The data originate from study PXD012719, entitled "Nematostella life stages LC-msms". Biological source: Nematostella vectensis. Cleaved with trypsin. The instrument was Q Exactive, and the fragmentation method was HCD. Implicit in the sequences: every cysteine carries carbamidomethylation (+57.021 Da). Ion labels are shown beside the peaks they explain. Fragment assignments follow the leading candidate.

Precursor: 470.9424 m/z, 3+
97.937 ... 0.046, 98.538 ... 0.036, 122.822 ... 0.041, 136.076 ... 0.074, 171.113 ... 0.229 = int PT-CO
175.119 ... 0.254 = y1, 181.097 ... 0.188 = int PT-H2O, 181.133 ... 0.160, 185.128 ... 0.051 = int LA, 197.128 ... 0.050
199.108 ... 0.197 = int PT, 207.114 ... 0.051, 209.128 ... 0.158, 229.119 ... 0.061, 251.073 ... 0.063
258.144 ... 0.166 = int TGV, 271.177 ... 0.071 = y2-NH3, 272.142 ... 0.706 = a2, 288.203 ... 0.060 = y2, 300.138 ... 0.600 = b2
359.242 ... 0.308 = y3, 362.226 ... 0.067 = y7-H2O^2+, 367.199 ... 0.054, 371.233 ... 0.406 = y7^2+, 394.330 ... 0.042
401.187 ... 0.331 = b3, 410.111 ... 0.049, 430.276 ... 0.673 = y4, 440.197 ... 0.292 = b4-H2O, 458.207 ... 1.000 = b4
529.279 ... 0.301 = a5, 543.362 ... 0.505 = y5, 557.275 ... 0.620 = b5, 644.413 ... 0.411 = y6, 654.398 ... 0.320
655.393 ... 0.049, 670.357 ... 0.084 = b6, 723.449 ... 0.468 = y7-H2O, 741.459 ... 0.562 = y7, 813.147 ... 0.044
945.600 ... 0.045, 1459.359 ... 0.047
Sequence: (+26)-CITGVLPTLAALR (0.90)
Precursor mass error: -0.8 ppm | From protein: Vitellogenin (NEMVEDRAFT_v1g205229, A7S177) | Observed mass: 1409.805 Da | Residues whose order the peaks leave open: C1-I2